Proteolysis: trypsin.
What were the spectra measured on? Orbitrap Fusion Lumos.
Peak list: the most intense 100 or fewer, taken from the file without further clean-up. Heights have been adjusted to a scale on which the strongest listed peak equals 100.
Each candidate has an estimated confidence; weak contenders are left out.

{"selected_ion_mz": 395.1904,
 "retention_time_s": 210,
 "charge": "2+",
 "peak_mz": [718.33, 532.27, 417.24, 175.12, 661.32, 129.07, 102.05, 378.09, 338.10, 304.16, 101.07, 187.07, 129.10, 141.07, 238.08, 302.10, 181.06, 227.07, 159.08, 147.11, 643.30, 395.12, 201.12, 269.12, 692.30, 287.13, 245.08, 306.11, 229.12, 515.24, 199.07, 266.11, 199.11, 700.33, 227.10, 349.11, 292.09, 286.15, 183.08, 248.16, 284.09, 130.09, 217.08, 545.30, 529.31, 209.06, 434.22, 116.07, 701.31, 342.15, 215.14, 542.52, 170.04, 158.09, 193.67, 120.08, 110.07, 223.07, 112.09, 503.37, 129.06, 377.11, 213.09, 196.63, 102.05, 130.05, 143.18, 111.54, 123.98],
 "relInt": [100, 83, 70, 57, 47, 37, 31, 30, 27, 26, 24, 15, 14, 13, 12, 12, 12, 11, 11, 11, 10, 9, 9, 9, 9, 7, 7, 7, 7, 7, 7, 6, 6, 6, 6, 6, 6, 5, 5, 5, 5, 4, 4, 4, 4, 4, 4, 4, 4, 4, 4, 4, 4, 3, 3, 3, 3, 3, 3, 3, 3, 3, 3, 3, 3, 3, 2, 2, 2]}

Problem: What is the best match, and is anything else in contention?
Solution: AGEDLER [very strong, 99%]

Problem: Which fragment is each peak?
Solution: a2 = 101.07, imm. E = 102.05, imm. R-NH3 = 112.09, b2 = 129.07, y1-NH3 = 158.09, internal-GE-CO = 159.08, y1 = 175.12, internal-GE = 187.07, internal-DL-CO = 201.12, internal-ED-CO = 217.08, internal-ED-H2O = 227.07, internal-DL = 229.12, internal-ED = 245.08, internal-GED-H2O = 284.09, y2-H2O = 286.15, y2-NH3 = 287.13, internal-GED = 302.10, y2 = 304.16, y3 = 417.24, y4-NH3 = 515.24, y4 = 532.27, y5-H2O = 643.30, y5 = 661.32, y6-H2O = 700.33, y6-NH3 = 701.31, y6 = 718.33

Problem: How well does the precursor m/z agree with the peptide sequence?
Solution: The expected m/z is 395.1905, making the error -0.3 ppm.